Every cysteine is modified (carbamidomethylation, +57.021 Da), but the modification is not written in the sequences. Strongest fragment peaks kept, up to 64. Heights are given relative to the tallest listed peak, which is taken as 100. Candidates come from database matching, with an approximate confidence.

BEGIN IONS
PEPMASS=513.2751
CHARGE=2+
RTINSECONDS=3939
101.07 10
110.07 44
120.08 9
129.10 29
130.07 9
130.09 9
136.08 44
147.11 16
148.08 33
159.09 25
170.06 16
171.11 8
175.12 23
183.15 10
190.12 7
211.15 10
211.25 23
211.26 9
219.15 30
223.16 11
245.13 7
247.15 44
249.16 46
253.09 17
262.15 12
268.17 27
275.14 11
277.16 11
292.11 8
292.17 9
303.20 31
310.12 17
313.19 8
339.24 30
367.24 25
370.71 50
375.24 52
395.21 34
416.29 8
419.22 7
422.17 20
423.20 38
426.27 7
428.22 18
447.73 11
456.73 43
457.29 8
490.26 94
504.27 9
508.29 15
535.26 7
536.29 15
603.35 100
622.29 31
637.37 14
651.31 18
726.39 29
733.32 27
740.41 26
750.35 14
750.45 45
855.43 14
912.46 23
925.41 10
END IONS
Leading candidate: LGDHIDISR - 99%
Molecular formula: C43H72N14O15
Calculated monoisotopic mass: 1024.5302 Da
Precursor mass error: +5.3 ppm
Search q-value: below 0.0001
Protein match: Large ribosomal subunit protein mL39 (mRpL39, Q9VUJ0)
Protein positions: 247-255
Organism: Drosophila melanogaster
Residues whose order the peaks leave open: none
Matched peaks: {"175.12": "y1", "262.15": "y2", "375.24": "y3", "490.26": "y4", "603.35": "y5", "740.41": "y6", "370.71": "y6 2+", "855.43": "y7", "428.22": "y7 2+", "912.46": "y8", "456.73": "y8 2+", "171.11": "b2", "423.20": "b4", "536.29": "b5", "651.31": "b6", "245.13": "y2-NH3", "419.22": "y7-H2O 2+", "447.73": "y8-H2O 2+", "395.21": "a4", "508.29": "a5", "504.27": "p-H2O 2+", "253.09": "internal DH", "310.12": "internal GDH", "110.07": "Imm-H"}

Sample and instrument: This sample is of Drosophila melanogaster origin. Larvae grown on holidic food with light or isotope-labelled serine; total larval proteins reduced, alkylated, trypsin-digested, desalted on C18; LC-MS/MS on Q Exactive HF. The proteins had been digested by trypsin. The data were collected using HCD fragmentation.